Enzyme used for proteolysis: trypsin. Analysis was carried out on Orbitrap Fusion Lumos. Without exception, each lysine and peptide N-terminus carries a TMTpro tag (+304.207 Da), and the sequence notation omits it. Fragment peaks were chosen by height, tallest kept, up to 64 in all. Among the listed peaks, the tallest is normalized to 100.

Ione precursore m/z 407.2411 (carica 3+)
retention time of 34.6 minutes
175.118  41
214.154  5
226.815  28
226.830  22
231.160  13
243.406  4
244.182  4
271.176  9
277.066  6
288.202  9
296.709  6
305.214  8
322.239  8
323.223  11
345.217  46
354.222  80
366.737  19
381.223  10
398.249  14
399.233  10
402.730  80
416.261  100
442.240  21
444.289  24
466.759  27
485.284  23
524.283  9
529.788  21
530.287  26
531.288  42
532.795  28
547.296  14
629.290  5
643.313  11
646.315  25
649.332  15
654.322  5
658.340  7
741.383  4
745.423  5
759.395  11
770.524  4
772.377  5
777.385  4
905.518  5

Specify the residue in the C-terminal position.
Arginine, R.

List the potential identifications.
RIDN[+0.9840]QLR (almost certain)

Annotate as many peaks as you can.
175.118 -> y1, 231.160 -> b1(2+), 271.176 -> y2-17, 288.202 -> y2, 305.214 -> whole tag, 345.217 -> b3(2+), 398.249 -> y3-18, 399.233 -> y3-17, 402.730 -> b4(2+), 416.261 -> y3, 466.759 -> b5(2+), 531.288 -> y4, 629.290 -> y5-17, 646.315 -> y5, 741.383 -> y6-18, 759.395 -> y6

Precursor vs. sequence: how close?
Calculated m/z 407.2408 implies an error of +0.8 ppm.

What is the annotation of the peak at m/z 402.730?
m/z 402.730, ion b4(2+), the first 4 residues (RIDN), charge 2+.

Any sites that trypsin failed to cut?
missed=1; after R1.